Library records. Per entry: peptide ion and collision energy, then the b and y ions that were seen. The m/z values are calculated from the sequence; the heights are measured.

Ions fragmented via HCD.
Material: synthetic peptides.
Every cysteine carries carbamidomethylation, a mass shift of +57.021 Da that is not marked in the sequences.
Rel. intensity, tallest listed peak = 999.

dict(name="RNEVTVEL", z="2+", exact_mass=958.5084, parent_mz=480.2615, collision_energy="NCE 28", peaks=[(132.102, 500, "y1+"), (261.145, 120, "y2+"), (300.659, 50, "b5++"), (350.193, 20, "b6++"), (360.213, 20, "y3+"), (400.194, 70, "b3+"), (499.262, 150, "b4+"), (600.310, 519, "b5+"), (699.378, 999, "b6+"), (828.421, 889, "b7+")])

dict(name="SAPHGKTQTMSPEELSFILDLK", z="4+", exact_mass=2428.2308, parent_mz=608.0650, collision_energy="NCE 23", peaks=[(260.197, 107, "y2+"), (374.734, 71, "y6++"), (375.224, 107, "y3+"), (418.250, 71, "y7++"), (488.308, 178, "y4+"), (494.561, 107, "b14+++"), (532.256, 36, "b15+++"), (561.267, 107, "b16+++"), (563.769, 107, "b11++"), (601.392, 321, "y5+"), (676.817, 250, "b13++"), (741.338, 999, "b14++"), (748.460, 321, "y6+"), (797.880, 250, "b15++"), (835.492, 464, "y7+"), (841.396, 143, "b16++"), (914.930, 71, "b17++"), (948.576, 71, "y8+")])

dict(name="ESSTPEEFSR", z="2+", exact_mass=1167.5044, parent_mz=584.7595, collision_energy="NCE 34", peaks=[(175.119, 60, "y1+"), (217.082, 50, "b2+"), (262.151, 50, "y2+"), (382.682, 300, "y6++"), (409.219, 120, "y3+"), (433.206, 20, "y7++"), (538.262, 210, "y4+"), (667.305, 190, "y5+"), (764.357, 999, "y6+"), (865.405, 70, "y7+"), (952.437, 120, "y8+"), (1039.469, 30, "y9+")])

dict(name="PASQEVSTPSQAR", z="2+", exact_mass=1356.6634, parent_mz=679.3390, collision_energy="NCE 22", peaks=[(169.097, 140, "b2+"), (175.119, 60, "y1+"), (246.156, 80, "y2+"), (256.129, 100, "b3+"), (384.188, 170, "b4+"), (461.247, 20, "y4+"), (513.230, 400, "b5+"), (558.299, 889, "y5+"), (595.294, 200, "y11++"), (612.299, 619, "b6+"), (630.813, 20, "y12++"), (659.347, 340, "y6+"), (699.331, 180, "b7+"), (746.379, 999, "y7+"), (800.378, 300, "b8+"), (845.448, 470, "y8+"), (974.490, 230, "y9+"), (1102.549, 100, "y10+"), (1183.559, 60, "b12+"), (1189.581, 220, "y11+"), (1260.618, 20, "y12+")])

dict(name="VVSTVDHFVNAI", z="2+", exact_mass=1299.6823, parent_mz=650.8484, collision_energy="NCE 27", peaks=[(132.102, 220, "y1+"), (199.144, 749, "b2+"), (203.139, 290, "y2+"), (286.176, 80, "b3+"), (317.182, 130, "y3+"), (387.224, 40, "b4+"), (549.783, 120, "b10++"), (585.301, 80, "b11++"), (700.378, 50, "y6+"), (738.378, 60, "b7+"), (815.405, 120, "y7+"), (885.446, 230, "b8+"), (914.473, 70, "y8+"), (984.515, 390, "b9+"), (1015.521, 100, "y9+"), (1098.558, 360, "b10+"), (1102.553, 999, "y10+"), (1169.595, 240, "b11+"), (1201.621, 60, "y11+")])

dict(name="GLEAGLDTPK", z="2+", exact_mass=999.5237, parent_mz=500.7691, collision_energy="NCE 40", peaks=[(147.113, 200, "y1+"), (171.113, 699, "b2+"), (244.166, 999, "y2+"), (300.155, 100, "b3+"), (345.213, 280, "y3+"), (460.240, 180, "y4+"), (573.324, 70, "y5+"), (630.346, 310, "y6+"), (701.383, 310, "y7+"), (830.425, 180, "y8+")])

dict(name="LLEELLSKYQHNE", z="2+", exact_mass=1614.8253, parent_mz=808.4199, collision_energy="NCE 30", peaks=[(227.175, 799, "b2+"), (262.103, 240, "y2+"), (356.218, 480, "b3+"), (399.162, 589, "y3+"), (485.261, 829, "b4+"), (509.751, 40, "y8++"), (527.221, 110, "y4+"), (566.293, 110, "y9++"), (598.345, 460, "b5+"), (630.815, 200, "y10++"), (677.872, 180, "b11++"), (690.284, 300, "y5+"), (695.336, 450, "y11++"), (711.429, 150, "b6+"), (734.893, 240, "b12++"), (751.878, 230, "y12++"), (818.379, 350, "y6+"), (905.411, 999, "y7+"), (1018.495, 629, "y8+"), (1089.619, 100, "b9+"), (1131.579, 340, "y9+"), (1217.678, 210, "b10+"), (1260.622, 220, "y10+"), (1389.664, 230, "y11+")])

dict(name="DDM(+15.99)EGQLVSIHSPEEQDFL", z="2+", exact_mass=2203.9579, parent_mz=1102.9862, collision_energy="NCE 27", peaks=[(279.170, 160, "y2+"), (378.097, 310, "b3+"), (394.197, 30, "y3+"), (507.139, 230, "b4+"), (522.256, 70, "y4+"), (564.161, 150, "b5+"), (651.298, 70, "y5+"), (692.219, 370, "b6+"), (780.341, 80, "y6+"), (805.303, 629, "b7+"), (877.394, 290, "y7+"), (904.372, 320, "b8+"), (906.391, 40, "b16++"), (963.905, 120, "b17++"), (964.426, 210, "y8+"), (991.404, 60, "b9+"), (1037.439, 70, "b18++"), (1101.485, 350, "y9+"), (1214.569, 100, "y10+"), (1241.547, 90, "b11+"), (1301.601, 999, "y11+"), (1328.579, 100, "b12+"), (1400.669, 390, "y12+"), (1513.753, 280, "y13+"), (1554.674, 80, "b14+"), (1641.812, 50, "y14+"), (1683.717, 90, "b15+"), (1698.833, 130, "y15+"), (1811.775, 30, "b16+")])

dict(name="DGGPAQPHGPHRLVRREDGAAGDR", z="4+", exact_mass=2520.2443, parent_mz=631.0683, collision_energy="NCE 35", peaks=[(173.056, 186, "b2+"), (175.119, 576, "y1+"), (230.077, 102, "b3+"), (327.130, 85, "b4+"), (398.167, 169, "b5+"), (473.720, 34, "y9++"), (526.226, 34, "b6+"), (546.263, 372, "y6+"), (568.972, 51, "y15+++"), (577.980, 17, "b16+++"), (587.979, 85, "y16+++"), (620.994, 85, "b17+++"), (633.665, 85, "y17+++"), (659.337, 186, "b18+++"), (666.016, 999, "y18+++"), (708.702, 135, "y19+++"), (732.381, 135, "y20+++"), (744.709, 34, "b22+++"), (764.732, 85, "y21+++"), (783.051, 51, "b23+++"), (783.739, 68, "y22+++")])